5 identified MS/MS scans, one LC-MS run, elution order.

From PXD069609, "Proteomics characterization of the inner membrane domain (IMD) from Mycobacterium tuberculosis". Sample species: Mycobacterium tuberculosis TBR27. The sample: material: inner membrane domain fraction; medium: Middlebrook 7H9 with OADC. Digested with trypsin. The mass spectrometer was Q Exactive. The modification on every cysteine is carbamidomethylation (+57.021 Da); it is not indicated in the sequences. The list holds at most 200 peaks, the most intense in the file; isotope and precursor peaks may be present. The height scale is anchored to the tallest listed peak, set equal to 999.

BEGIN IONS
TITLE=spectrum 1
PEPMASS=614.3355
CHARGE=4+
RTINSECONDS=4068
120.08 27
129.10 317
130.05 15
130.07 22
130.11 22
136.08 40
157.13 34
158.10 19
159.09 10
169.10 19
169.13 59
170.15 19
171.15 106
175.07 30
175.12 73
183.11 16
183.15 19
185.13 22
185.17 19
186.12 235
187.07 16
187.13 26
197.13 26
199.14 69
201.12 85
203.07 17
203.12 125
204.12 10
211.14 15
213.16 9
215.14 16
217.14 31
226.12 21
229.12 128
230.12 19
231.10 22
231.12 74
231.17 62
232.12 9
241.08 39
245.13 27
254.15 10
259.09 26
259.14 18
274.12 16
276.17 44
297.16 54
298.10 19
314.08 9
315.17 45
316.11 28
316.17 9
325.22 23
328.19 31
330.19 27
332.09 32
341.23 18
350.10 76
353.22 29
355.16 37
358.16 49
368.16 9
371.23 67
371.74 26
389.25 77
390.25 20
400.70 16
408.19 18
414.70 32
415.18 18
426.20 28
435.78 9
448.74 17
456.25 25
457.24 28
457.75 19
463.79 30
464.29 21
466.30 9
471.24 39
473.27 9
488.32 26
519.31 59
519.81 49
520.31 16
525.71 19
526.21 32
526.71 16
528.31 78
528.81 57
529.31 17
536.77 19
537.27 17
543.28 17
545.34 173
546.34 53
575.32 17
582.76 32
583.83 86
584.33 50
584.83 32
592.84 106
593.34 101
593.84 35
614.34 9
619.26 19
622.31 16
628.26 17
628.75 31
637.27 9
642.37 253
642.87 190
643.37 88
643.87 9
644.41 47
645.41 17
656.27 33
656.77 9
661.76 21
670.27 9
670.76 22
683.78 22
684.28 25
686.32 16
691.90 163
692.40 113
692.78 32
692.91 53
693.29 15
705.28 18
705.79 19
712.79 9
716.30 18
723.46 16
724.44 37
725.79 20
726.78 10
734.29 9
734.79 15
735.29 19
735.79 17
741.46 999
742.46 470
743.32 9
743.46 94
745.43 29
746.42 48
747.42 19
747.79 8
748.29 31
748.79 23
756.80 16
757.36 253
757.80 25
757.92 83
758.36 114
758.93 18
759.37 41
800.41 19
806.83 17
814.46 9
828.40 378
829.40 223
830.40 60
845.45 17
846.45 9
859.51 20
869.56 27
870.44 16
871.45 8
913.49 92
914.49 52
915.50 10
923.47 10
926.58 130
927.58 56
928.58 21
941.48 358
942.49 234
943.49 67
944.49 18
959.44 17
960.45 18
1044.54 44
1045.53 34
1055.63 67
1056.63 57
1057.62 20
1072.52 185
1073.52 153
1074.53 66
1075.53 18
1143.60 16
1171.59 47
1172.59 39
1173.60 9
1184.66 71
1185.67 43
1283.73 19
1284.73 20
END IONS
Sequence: ALRDWDALMVVEEGKPVGVITR - 99%
Peak assignments: a2 (157.13), imm. W (159.09), internal-PV-CO (169.13), internal-VV-CO (171.15), y1 (175.12), b2 (185.13), internal-VI-CO (185.17), y3-H2O++ (186.12), internal-DA (187.07), internal-PV (197.13), internal-VV (199.14), internal-VE-CO (201.12), internal-MV-CO (203.12), internal-MV-CO isotope (204.12), internal-VI (213.16), internal-IT (215.14), internal-LM-CO (217.14), internal-VE (229.12), internal-VE isotope (230.12), internal-EE-CO (231.10), internal-MV (231.12), internal-MV isotope (232.12), internal-EE-H2O (241.08), internal-LM (245.13), internal-PVG (254.15), internal-EE (259.09), y2-NH3 (259.14), y2 (276.17), internal-EGK-H2O (297.16), internal-EEG-H2O (298.10), internal-EGK (315.17), internal-EEG (316.11), internal-ALM (316.17), internal-KPV (325.22), internal-VVE (328.19), internal-MVV (330.19), b3 (341.23), internal-PVGV (353.22), internal-VEE (358.16), y7++ (371.23), y7++ isotope (371.74), y3 (389.25), y3 isotope (390.25), b7++ (414.70), internal-VEEG (415.18), b4 (456.25), y9++ (463.79), y9++ isotope (464.29), internal-PVGVI (466.30), b8++ (471.24), y4 (488.32), y10-H2O++ (519.31), y10-H2O++ isotope (519.81), y10-H2O++ 2nd isotope (520.31), y10++ (528.31), y10++ isotope (528.81), y10++ 2nd isotope (529.31), b9++ (536.77), b9++ isotope (537.27), y5 (545.34), y5 isotope (546.34), y11-H2O++ (583.83), y11-H2O++ isotope (584.33), y11-H2O++ 2nd isotope (584.83), y11++ (592.84), y11++ isotope (593.34), y11++ 2nd isotope (593.84), y12++ (642.37), y12++ isotope (642.87), y12++ 2nd isotope (643.37), y12++ 3rd isotope (643.87), y6 (644.41), y6 isotope (645.41), y13++ (691.90), y13++ isotope (692.40), y13++ 2nd isotope (692.91), y7-H2O (723.46), y7-NH3 (724.44), y7 (741.46), y7 isotope (742.46), y7 2nd isotope (743.46), b6 (757.36), b6 isotope (758.36), b6 2nd isotope (759.37), a7 (800.41), b7 (828.40), b7 isotope (829.40), b7 2nd isotope (830.40), y8 (869.56), a8 (913.49), a8 isotope (914.49), a8 2nd isotope (915.50), b8-H2O (923.47), y9 (926.58), y9 isotope (927.58), y9 2nd isotope (928.58), b8 (941.48), b8 isotope (942.49), b8 2nd isotope (943.49), b8 3rd isotope (944.49), a9 (1044.54), a9 isotope (1045.53), y10 (1055.63), y10 isotope (1056.63), y10 2nd isotope (1057.62), b9 (1072.52), b9 isotope (1073.52), b9 2nd isotope (1074.53), b9 3rd isotope (1075.53), a10 (1143.60), b10 (1171.59), b10 isotope (1172.59), b10 2nd isotope (1173.60), y11 (1184.66), y11 isotope (1185.67), y12 (1283.73), y12 isotope (1284.73)

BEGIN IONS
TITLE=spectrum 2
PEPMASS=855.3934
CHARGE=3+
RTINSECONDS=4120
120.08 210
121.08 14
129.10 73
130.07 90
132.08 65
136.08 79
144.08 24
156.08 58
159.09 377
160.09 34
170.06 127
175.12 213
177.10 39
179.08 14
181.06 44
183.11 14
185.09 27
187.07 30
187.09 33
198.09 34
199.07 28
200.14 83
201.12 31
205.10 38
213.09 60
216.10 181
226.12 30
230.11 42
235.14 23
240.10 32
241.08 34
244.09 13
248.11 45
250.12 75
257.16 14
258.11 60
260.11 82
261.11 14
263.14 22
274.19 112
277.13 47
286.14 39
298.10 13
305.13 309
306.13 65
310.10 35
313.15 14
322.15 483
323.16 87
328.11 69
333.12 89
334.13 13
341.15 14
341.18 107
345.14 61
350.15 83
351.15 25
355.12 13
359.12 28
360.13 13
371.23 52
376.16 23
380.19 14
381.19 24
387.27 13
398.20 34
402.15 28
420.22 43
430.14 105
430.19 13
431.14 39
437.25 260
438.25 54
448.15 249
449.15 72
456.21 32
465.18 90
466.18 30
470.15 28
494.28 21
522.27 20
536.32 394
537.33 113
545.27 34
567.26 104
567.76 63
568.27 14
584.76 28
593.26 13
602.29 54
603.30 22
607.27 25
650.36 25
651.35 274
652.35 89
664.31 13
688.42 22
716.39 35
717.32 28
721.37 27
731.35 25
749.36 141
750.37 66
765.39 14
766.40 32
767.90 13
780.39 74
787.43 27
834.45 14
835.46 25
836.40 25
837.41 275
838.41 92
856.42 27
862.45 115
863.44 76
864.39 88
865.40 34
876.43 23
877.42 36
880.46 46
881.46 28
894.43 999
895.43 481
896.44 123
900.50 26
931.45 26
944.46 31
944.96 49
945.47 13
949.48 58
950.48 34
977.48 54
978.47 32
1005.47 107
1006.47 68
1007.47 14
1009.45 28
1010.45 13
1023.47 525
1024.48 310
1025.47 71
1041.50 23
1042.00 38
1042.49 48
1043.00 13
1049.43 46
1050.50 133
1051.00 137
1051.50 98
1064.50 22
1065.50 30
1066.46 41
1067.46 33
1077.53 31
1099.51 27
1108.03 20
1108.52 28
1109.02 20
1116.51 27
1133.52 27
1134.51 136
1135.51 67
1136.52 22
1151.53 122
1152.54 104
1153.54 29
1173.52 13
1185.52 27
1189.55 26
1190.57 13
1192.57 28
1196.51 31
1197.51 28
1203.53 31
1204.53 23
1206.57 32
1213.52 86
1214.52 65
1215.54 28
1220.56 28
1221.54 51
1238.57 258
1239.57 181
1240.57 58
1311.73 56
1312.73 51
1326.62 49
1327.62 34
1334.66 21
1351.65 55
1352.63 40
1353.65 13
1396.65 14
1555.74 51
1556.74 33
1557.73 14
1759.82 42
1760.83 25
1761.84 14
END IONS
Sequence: WYDPDKGFGFLSQEGGEDVYVR - 99%
Peak assignments: imm. F (120.08), imm. F isotope (121.08), imm. Y (136.08), imm. W (159.09), imm. W isotope (160.09), y1 (175.12), internal-GF-CO (177.10), internal-LS-H2O (183.11), internal-DP-CO (185.09), internal-EG (187.07), internal-SQ-H2O (198.09), internal-LS (201.12), internal-GF (205.10), internal-DP (213.09), internal-SQ (216.10), internal-QE-CO (230.11), internal-VY-CO (235.14), internal-QE-H2O (240.10), internal-EGG (244.09), y2-NH3 (257.16), internal-QE (258.11), internal-VY (263.14), y2 (274.19), a2 (322.15), a2 isotope (323.16), internal-DPD (328.11), internal-PDK (341.18), internal-SQE (345.14), b2 (350.15), b2 isotope (351.15), internal-GGED (359.12), internal-PDKG (398.20), y3-NH3 (420.22), y3 (437.25), y3 isotope (438.25), internal-DPDK (456.21), b3 (465.18), b3 isotope (466.18), y4 (536.32), y4 isotope (537.33), internal-PDKGF (545.27), y10-H2O++ (567.26), y10-H2O++ isotope (567.76), y10-H2O++ 2nd isotope (568.27), internal-PDKGFG (602.29), internal-PDKGFG isotope (603.30), b10++ (607.27), y5 (651.35), y5 isotope (652.35), y6 (780.39), y7 (837.41), y7 isotope (838.41), b15++ (864.39), y8-H2O (876.43), y8 (894.43), y8 isotope (895.43), y8 2nd isotope (896.44), y17++ (944.46), y17++ isotope (944.96), y17++ 2nd isotope (945.47), y9-H2O (1005.47), y9-H2O isotope (1006.47), y9-H2O 2nd isotope (1007.47), y9 (1023.47), y9 isotope (1024.48), y9 2nd isotope (1025.47), y19-H2O++ (1041.50), y19-NH3++ (1042.00), y19-NH3++ isotope (1042.49), y19-NH3++ 2nd isotope (1043.00), b9-NH3 (1049.43), y19++ (1050.50), y19++ isotope (1051.00), y19++ 2nd isotope (1051.50), b9 (1066.46), b9 isotope (1067.46), y20-NH3++ (1099.51), y20++ (1108.03), y20++ isotope (1108.52), y20++ 2nd isotope (1109.02), y10-H2O (1133.52), y10-NH3 (1134.51), y10-NH3 isotope (1135.51), y10-NH3 2nd isotope (1136.52), y10 (1151.53), y10 isotope (1152.54), y10 2nd isotope (1153.54), y21++ (1189.55), b10-NH3 (1196.51), b10-NH3 isotope (1197.51), b10 (1213.52), b10 isotope (1214.52), b10 2nd isotope (1215.54), y11-H2O (1220.56), y11-NH3 (1221.54), y11 (1238.57), y11 isotope (1239.57), y11 2nd isotope (1240.57), b11 (1326.62), b11 isotope (1327.62), y12 (1351.65), y12 isotope (1352.63), y12 2nd isotope (1353.65), y14 (1555.74), y14 isotope (1556.74), y14 2nd isotope (1557.73), y16 (1759.82), y16 isotope (1760.83), y16 2nd isotope (1761.84)

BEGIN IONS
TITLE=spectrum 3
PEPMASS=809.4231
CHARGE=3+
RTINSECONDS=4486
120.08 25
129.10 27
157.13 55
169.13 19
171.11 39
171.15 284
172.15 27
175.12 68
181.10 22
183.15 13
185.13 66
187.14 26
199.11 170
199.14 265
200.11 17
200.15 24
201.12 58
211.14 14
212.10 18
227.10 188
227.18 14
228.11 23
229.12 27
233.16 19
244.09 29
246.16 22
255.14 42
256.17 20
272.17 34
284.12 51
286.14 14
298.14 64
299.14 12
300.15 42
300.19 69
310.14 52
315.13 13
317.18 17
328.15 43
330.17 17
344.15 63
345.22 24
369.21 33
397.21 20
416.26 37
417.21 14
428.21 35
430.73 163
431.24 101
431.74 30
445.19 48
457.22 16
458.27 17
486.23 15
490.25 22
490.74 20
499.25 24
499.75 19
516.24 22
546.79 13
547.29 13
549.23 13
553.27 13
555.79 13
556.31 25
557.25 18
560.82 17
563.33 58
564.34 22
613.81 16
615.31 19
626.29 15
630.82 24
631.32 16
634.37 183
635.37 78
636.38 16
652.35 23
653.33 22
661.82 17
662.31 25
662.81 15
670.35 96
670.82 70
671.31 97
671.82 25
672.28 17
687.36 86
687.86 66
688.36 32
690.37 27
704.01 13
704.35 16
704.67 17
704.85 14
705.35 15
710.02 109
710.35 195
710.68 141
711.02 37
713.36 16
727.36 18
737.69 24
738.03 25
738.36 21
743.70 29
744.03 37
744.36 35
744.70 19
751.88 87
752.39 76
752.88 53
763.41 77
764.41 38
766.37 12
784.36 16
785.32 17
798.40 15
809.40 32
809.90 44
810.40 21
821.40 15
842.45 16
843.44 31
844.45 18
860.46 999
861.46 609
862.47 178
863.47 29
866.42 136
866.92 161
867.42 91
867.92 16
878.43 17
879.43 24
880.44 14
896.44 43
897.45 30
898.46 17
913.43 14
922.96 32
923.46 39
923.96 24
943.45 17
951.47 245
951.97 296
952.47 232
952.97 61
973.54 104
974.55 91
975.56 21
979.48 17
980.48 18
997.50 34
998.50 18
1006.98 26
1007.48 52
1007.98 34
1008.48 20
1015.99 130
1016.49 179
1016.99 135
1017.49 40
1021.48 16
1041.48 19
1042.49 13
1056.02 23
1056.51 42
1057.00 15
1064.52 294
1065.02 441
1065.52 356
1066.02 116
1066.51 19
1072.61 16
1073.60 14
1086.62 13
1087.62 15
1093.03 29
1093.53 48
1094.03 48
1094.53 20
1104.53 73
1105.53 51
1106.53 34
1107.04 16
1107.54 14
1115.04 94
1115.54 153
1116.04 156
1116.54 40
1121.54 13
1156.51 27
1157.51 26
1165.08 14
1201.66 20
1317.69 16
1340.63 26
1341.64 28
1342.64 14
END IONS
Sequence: LADQKNPETLDDLLPEAFAVAR - 99%
Peak assignments: imm. F (120.08), a2 (157.13), y1 (175.12), b2 (185.13), y2 (246.16), internal-PEA (298.14), internal-PEA isotope (299.14), b3 (300.15), internal-PET-H2O (310.14), internal-ADQ (315.13), internal-PET (328.15), internal-TLD (330.17), internal-LDD (344.15), y3 (345.22), y4 (416.26), b4 (428.21), y8++ (430.73), y8++ isotope (431.24), y8++ 2nd isotope (431.74), internal-TLDD (445.19), internal-LDDL (457.22), internal-DQKN (486.23), b9-H2O++ (490.25), b9-H2O++ isotope (490.74), b9++ (499.25), b9++ isotope (499.75), internal-PEAFA (516.24), b10-H2O++ (546.79), b10-H2O++ isotope (547.29), b10++ (555.79), b5 (556.31), y5 (563.33), y5 isotope (564.34), internal-PEAFAV (615.31), y6 (634.37), y6 isotope (635.37), y6 2nd isotope (636.38), b6-H2O (652.35), b12-H2O++ (661.82), b12-H2O++ isotope (662.31), b12-H2O++ 2nd isotope (662.81), b6 (670.35), b12++ (670.82), b12++ isotope (671.31), b12++ 2nd isotope (671.82), b13++ (727.36), y7 (763.41), y7 isotope (764.41), y8-H2O (842.45), y8-NH3 (843.44), y8-NH3 isotope (844.45), y8 (860.46), y8 isotope (861.46), y8 2nd isotope (862.47), y8 3rd isotope (863.47), b8-H2O (878.43), b8 (896.44), b8 isotope (897.45), b8 2nd isotope (898.46), b17-H2O++ (923.46), b17-H2O++ isotope (923.96), y9 (973.54), y9 isotope (974.55), y9 2nd isotope (975.56), b9-H2O (979.48), b9-NH3 (980.48), b9 (997.50), b9 isotope (998.50), y11 (1201.66), b12 (1340.63), b12 isotope (1341.64), b12 2nd isotope (1342.64)

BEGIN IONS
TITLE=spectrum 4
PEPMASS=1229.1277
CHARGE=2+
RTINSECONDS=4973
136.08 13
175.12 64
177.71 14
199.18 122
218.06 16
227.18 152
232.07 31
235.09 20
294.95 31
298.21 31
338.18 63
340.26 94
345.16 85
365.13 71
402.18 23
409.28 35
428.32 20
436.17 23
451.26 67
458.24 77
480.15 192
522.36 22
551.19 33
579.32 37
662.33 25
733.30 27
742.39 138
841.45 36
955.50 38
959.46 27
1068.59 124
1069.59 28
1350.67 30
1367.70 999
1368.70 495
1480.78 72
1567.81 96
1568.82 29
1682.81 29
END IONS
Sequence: IILACGFDSIPSDLNVYQLYR - 99%
Peak assignments: imm. Y (136.08), y1 (175.12), a2 (199.18), internal-CG (218.06), b2 (227.18), internal-AC (232.07), internal-ILA (298.21), y2 (338.18), b3 (340.26), internal-LAC (345.16), internal-CGF (365.13), internal-LACG (402.18), internal-ACGF (436.17), y3 (451.26), internal-ILAC (458.24), internal-CGFD (480.15), y4 (579.32), y5 (742.39), y6 (841.45), y7 (955.50), b9-H2O (959.46), y8 (1068.59), y8 isotope (1069.59), y11-NH3 (1350.67), y11 (1367.70), y11 isotope (1368.70), y12 (1480.78), y13 (1567.81), y13 isotope (1568.82)

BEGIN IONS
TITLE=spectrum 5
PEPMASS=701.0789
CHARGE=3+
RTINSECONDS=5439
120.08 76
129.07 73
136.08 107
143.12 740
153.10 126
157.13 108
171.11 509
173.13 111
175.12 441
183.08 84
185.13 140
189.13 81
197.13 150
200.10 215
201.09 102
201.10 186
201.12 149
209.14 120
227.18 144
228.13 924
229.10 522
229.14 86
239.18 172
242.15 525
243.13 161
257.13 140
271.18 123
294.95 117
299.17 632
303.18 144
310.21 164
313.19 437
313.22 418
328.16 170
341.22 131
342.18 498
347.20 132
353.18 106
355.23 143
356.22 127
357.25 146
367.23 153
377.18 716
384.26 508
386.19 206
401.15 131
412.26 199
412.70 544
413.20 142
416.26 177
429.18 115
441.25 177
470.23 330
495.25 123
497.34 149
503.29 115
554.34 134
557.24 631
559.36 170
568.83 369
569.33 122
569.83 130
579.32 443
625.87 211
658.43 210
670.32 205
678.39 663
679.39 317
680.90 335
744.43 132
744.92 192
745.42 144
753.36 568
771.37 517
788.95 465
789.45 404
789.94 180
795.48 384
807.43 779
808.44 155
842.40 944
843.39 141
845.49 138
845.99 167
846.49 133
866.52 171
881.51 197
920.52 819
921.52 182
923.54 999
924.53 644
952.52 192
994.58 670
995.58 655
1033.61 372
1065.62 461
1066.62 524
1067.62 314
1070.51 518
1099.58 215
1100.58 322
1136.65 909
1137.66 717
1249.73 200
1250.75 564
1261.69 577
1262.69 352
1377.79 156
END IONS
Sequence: GIGLAIAQQLAAAGAHVVLTAR - 99%
Peak assignments: a2 (143.12), b2-H2O (153.10), b2 (171.11), y1 (175.12), internal-AAG (200.10), b3 (228.13), b3 isotope (229.14), internal-GLA (242.15), y5-H2O++ (271.18), internal-IAQ (313.19), a4 (313.22), internal-AQQ (328.16), b4 (341.22), y3 (347.20), internal-IGLA (355.23), a5 (384.26), b5 (412.26), internal-IAQQ (441.25), y5 (559.36), y12++ (568.83), y12++ isotope (569.33), y12++ 2nd isotope (569.83), y6 (658.43), y14-NH3++ (680.90), y15-H2O++ (744.43), y15-NH3++ (744.92), y15-NH3++ isotope (745.42), y16++ (788.95), y16++ isotope (789.45), y16++ 2nd isotope (789.94), y7 (795.48), y17++ (845.49), y17++ isotope (845.99), y17++ 2nd isotope (846.49), y8 (866.52), y9 (923.54), y9 isotope (924.53), y10 (994.58), y10 isotope (995.58), y11 (1065.62), y11 isotope (1066.62), y11 2nd isotope (1067.62), y12 (1136.65), y12 isotope (1137.66), y13 (1249.73), y14 (1377.79)